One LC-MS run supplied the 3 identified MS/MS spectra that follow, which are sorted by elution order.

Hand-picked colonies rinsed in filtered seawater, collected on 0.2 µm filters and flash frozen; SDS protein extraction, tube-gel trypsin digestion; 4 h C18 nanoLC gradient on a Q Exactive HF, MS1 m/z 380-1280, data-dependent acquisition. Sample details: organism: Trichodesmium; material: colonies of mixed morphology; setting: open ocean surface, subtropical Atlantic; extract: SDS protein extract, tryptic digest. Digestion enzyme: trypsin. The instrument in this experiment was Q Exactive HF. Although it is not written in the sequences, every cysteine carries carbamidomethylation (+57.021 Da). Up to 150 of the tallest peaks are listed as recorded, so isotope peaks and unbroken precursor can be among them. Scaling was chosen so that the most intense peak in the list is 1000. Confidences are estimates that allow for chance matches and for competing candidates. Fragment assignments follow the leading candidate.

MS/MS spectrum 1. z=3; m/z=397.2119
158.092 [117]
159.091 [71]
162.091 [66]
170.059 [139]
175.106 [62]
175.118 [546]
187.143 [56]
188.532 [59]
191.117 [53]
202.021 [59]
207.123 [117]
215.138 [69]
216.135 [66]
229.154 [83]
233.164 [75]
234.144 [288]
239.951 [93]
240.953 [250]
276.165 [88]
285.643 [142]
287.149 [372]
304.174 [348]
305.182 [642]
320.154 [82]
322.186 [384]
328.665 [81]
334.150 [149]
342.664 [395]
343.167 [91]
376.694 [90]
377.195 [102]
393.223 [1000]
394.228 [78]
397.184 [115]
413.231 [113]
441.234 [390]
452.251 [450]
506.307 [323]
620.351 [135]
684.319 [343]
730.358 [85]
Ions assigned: y1 175.12, y2 322.19, y3 393.22, y4 506.31, y5 620.35, b2 304.17, b3 441.23, b4 2+ 285.64, b5 684.32, b5 2+ 342.66, y1-NH3 158.09, b2-NH3 287.15, b5-NH3 2+ 334.15, b5 2+ 13C 343.17, y3 13C 394.23
Hits:
* FRHENIAFR (confident, 99%)
Elemental formula: C54H80N18O13
Theoretical neutral mass: 1188.6152 Da
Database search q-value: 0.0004
Residues the ladder does not order: F1-R2

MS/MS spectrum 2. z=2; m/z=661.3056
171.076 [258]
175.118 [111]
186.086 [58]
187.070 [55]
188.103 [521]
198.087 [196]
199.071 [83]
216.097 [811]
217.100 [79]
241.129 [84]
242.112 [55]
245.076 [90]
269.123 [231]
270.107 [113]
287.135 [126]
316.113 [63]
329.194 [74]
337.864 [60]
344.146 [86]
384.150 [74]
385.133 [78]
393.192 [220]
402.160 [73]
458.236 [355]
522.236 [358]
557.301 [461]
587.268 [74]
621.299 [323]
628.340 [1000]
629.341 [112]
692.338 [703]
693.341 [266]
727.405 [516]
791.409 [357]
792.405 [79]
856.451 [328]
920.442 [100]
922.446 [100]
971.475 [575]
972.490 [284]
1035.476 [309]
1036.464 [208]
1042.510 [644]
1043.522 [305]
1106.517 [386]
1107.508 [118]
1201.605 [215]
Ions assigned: y1 175.12, y3 393.19, y4 522.24, y5 621.30, y6 692.34, y7 791.41, y8 920.44, y9 1035.48, y10 1106.52, b2 216.10, b3 287.14, b4 402.16, y3-CH4SO 329.19, y4-CH4SO 458.24, y5-CH4SO 557.30, y6-CH4SO 628.34, y7-CH4SO 727.41, y8-CH4SO 856.45, y9-CH4SO 971.48, y10-CH4SO 1042.51, b2-H2O 198.09, b2-NH3 199.07, b3-H2O 269.12, b3-NH3 270.11, b4-H2O 384.15, b4-NH3 385.13, a2 188.10, int(AD) 187.07, int(DE) 245.08, int(ADE) 316.11, int(DEV) 344.15, b2 13C 217.10, y6-CH4SO 13C 629.34, y6 13C 693.34, y10-CH4SO 13C 1043.52
Hits:
* NTADEVAVEAM(+15.99)R (confident, 99%)
Elemental formula: C52H88N16O22S
Theoretical neutral mass: 1320.5980 Da
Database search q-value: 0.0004
Residues the ladder does not order: N1-T2, A10-M11

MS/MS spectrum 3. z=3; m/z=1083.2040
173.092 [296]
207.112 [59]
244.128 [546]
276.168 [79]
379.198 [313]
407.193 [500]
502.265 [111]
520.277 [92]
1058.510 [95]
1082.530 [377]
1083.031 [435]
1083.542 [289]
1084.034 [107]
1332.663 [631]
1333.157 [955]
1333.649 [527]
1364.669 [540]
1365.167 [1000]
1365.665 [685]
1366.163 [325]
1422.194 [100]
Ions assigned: y2 276.17, y23 2+ 1364.67, b2 173.09, b3 244.13, b4 407.19, b5 520.28, b24 2+ 1365.17, b25 2+ 1422.19, y9-NH3 1058.51, y23-CH4SO 2+ 1332.66, b5-H2O 502.27, a4 379.20, y23-CH4SO 2+ 13C 1333.16, y23-CH4SO 2+ 13C2 1333.65, b24 2+ 13C 1365.67, b24 2+ 13C2 1366.16
Hits:
* TAAYIPIQEM(+15.99)SINRVENPEEVLQSNETR (fairly confident, 90%)
Elemental formula: C137H223N39O50S
Theoretical neutral mass: 3246.5827 Da
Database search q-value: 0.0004
Residues the ladder does not order: T1-A2, P6-S24, T27-R28